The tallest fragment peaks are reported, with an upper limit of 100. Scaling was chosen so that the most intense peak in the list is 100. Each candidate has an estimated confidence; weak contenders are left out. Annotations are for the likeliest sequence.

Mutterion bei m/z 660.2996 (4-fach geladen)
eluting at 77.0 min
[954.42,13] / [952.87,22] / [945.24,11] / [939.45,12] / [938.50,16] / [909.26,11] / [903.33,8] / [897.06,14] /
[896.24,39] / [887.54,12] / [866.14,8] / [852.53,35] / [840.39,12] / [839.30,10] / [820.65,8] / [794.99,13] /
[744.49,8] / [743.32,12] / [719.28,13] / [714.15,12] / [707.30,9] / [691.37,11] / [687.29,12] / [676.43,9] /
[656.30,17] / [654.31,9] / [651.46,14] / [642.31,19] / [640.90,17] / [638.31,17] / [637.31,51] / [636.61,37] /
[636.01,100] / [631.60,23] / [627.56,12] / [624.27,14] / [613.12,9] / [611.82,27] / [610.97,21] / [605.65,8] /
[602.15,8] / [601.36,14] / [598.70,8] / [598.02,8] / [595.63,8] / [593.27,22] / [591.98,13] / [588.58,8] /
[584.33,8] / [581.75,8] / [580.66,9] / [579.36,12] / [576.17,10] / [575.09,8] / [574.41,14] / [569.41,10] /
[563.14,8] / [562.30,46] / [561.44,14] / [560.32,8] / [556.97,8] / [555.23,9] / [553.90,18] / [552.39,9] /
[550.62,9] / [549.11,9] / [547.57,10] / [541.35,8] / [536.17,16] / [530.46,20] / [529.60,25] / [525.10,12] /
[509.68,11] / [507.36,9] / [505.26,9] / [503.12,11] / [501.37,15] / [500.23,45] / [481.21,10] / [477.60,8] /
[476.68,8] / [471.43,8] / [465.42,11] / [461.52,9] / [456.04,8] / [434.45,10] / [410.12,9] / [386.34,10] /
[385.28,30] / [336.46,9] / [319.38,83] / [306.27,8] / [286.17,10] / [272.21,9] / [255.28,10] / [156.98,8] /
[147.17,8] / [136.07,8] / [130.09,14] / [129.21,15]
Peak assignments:
ion	m/z
p-H3PO4++++	636.01
y(5)++	319.38
y(5)	637.31
y(4)	500.23
b(15)-H3PO4++	896.24
b(14)-H3PO4++	852.53
y(3)	385.28
y(5) isotope	638.31
y(4) isotope	501.37
y(11)++	651.46
b(8)-H3PO4	954.42
b(13)-H3PO4++	794.99
b(4)	579.36
y(3) isotope	386.34
y(2)	272.21
immonium Y	136.07
b(15)-H3PO4+++	598.02
y(1)-H2O	156.98
y(9)++	541.35
Peptide: RQIT[Phospho]NEDDERYGEDSIHDLPR
Conf.: 0.98
Elemental formula: C105H165N34O44P
Explained intensity: 34%
Cleavages seen: 7 of 20
From protein: Uncharacterized protein YPL077C (YPL077C, Q02831)
Residues: 12-32
Species: Saccharomyces cerevisiae
Precursor neutral mass: 2637.169 Da
Residues the ladder does not order: R1-T4, N5-R10, Y11-G12, E13-I16, P20-R21

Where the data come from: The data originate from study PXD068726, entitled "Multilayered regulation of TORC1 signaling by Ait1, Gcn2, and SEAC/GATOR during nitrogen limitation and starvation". The sample comes from Saccharomyces cerevisiae. The proteins were cleaved with trypsin. Mass spectrometer used: Orbitrap Fusion Lumos. Low-resolution MS/MS; allow 0.5 m/z on fragment masses.